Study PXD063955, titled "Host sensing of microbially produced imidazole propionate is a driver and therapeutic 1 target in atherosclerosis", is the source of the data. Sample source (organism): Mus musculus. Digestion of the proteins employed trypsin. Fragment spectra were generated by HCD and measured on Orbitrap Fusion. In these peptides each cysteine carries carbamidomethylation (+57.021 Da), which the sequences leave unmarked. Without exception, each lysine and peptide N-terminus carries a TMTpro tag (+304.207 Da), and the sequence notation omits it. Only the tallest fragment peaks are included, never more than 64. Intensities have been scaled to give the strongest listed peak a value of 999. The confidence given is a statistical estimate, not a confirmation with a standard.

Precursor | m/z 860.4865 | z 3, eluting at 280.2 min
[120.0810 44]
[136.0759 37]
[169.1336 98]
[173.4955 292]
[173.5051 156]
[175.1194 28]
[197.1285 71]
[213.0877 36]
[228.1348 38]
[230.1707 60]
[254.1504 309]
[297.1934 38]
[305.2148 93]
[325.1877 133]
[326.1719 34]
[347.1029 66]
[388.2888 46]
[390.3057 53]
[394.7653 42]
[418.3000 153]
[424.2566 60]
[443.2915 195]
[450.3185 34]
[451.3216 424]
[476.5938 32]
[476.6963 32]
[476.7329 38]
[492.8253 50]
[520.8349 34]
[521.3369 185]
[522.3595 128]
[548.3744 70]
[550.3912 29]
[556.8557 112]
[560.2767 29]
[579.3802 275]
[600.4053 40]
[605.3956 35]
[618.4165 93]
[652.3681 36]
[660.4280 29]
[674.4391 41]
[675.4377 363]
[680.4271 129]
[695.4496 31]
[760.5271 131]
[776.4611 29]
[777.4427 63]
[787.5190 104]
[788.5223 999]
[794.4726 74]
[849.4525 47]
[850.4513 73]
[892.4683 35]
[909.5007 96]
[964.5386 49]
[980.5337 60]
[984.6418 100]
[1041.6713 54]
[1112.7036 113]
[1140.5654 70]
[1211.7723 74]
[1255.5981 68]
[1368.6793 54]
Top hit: ISLGLPVGAVIN(deam)CADNTGAK (confidence 98%)
Elemental formula: C100[13C]14H193N25[15N]4O35S
Calculated mass: 2578.4286 Da
Explained intensity: 68%
Backbone bonds with an ion: 17 of 19
Source protein: Large ribosomal subunit protein uL14 (Rpl23, P62830)
Location: 16-35
Protein's organism: Mus musculus
Observed mass: 2578.438 Da
Fragment assignments:
[120.0810 44] ?
[136.0759 37] ?
[169.1336 98] int(PV-CO)
[173.4955 292] ?
[173.5051 156] ?
[175.1194 28] ?
[197.1285 71] int(PV)
[213.0877 36] ?
[228.1348 38] int(VGA)
[230.1707 60] ?
[254.1504 309] int(PVG)
[297.1934 38] ?
[305.2148 93] cleaved tag
[325.1877 133] int(PVGA)
[326.1719 34] ?
[347.1029 66] int(N(deam)CA)
[388.2888 46] ?
[390.3057 53] a(1)
[394.7653 42] ?
[418.3000 153] b(1)
[424.2566 60] int(PVGAV)
[443.2915 195] ?
[450.3185 34] ?
[451.3216 424] y(1)
[476.5938 32] ?
[476.6963 32] ?
[476.7329 38] ?
[492.8253 50] ?
[520.8349 34] ?
[521.3369 185] ?
[522.3595 128] y(2)
[548.3744 70] ?
[550.3912 29] ?
[556.8557 112] ?
[560.2767 29] ?
[579.3802 275] y(3)
[600.4053 40] b(3)-H2O
[605.3956 35] ?
[618.4165 93] b(3)
[652.3681 36] ?
[660.4280 29] ?
[674.4391 41] ?
[675.4377 363] b(4)
[680.4271 129] y(4)
[695.4496 31] ?
[760.5271 131] a(5)
[776.4611 29] y(5)-H2O
[777.4427 63] y(5)-NH3
[787.5190 104] ?
[788.5223 999] b(5)
[794.4726 74] y(5)
[849.4525 47] ?
[850.4513 73] ?
[892.4683 35] y(6)-NH3
[909.5007 96] y(6)
[964.5386 49] ?
[980.5337 60] y(7)
[984.6418 100] b(7)
[1041.6713 54] b(8)
[1112.7036 113] b(9)
[1140.5654 70] y(8)
[1211.7723 74] b(10)
[1255.5981 68] y(9)
[1368.6793 54] y(10)